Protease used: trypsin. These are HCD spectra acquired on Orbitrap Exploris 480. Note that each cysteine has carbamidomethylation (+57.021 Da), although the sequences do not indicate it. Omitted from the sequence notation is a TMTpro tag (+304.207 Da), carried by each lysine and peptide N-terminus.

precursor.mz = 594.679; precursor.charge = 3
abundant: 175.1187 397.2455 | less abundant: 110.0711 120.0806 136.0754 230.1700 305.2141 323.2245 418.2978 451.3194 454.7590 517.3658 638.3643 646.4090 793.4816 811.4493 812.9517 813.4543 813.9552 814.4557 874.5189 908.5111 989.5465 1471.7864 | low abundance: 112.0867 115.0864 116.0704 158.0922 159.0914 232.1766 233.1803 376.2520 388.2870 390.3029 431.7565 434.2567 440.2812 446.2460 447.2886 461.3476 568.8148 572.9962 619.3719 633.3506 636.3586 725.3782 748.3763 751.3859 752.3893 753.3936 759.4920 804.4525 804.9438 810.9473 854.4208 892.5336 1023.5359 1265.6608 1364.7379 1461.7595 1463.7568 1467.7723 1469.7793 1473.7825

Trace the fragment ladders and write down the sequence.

Precursor m/z 594.679 at 3+ works out to 1781.015 Da neutral mass.

y series, read from the C-terminus, beginning at water plus a proton (19.018):
y1 175.1187: +156.1009 = R
y ion 793.4816: +618.3629 = tentatively K(+304.21) + W, order unknown
y ion 908.5111: +115.0295 = tentatively D
y ion 1023.5359: +115.0248 = D
y ion 1265.6608: +242.1249 = tentatively E + L/I, order unknown
y ion 1364.7379: +99.0771 = V
Whole peptide (MH+) minus the last y ion: 417.28 = L/I with the terminal +304.21

b series, N-terminal end first, starting from the mass of a proton (1.007):
b1 418.2978: +417.2905 = L/I with the terminal +304.21
b2 517.3658: +99.0680 = V
b3 646.4090: +129.0432 = E
b4 759.4920: +113.0830 = L/I
b5 874.5189: +115.0269 = D
b6 989.5465: +115.0276 = tentatively D

These singly charged ions give only part of the sequence: LVELD[gap 115.0276][gap 618.3629]R. L = Leu or Ile.

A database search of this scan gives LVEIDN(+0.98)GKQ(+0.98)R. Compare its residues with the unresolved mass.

115.0276 Da is N(+0.98), whose residues add up to 115.027.
618.3629 Da is GK(+304.21)Q(+0.98), whose residues add up to 618.366.
Peptide mass: 1781.018 Da (calculated).

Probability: 99%
Ions assigned: 175.12 is y1, 793.48 is y4, 397.25 is y4++, 908.51 is y5, 454.76 is y5++, 1023.54 is y6, 568.81 is y7++, 1265.66 is y8, 1364.74 is y9, 418.30 is b1, 517.37 is b2, 646.41 is b3, 759.49 is b4, 874.52 is b5, 989.55 is b6, 804.45 is b9++, 158.09 is y1-NH3, 446.25 is y5-NH3++, 390.30 is a1, 619.37 is internal-GKQ(+0.98), 112.09 is immonium R-NH3, 305.21 is tag ion